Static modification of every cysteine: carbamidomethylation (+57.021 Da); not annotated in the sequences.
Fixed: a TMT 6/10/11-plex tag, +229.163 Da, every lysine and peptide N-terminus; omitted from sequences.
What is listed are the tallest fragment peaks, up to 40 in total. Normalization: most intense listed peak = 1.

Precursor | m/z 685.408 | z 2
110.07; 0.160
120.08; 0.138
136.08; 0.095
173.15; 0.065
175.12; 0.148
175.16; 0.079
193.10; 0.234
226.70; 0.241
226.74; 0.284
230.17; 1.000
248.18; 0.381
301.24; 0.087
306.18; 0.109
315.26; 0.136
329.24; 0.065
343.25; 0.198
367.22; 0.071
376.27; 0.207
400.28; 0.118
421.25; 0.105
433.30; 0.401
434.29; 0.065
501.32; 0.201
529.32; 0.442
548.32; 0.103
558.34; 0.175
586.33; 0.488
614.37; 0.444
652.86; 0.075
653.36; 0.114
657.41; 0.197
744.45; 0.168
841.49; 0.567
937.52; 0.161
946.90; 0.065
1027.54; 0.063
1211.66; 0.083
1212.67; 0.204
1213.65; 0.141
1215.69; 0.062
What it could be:
1. LGEPPVDGK	0.99
Monoisotopic mass: 1368.8019 Da
Explained intensity: 48%
Backbone bonds with an ion: 7 of 8
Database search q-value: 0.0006
Neutral mass: 1368.801 Da
Order taken from the database: P5-V6
Labelled peaks:
  230.17 whole tag
  315.26 a1
  343.25 b1
  376.27 y1
  400.28 b2
  421.25 y6++
  433.30 y2
  434.29 y2 13C
  501.32 a3
  529.32 b3
  548.32 y3
  744.45 y5
  841.49 y6
  937.52 b7

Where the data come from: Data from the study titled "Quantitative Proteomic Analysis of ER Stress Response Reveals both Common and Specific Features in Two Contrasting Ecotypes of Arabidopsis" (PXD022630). Species: Arabidopsis thaliana. The sample: material: whole seedlings. Proteins were cut into peptides with trypsin. Instrument: Q Exactive; fragmentation: HCD.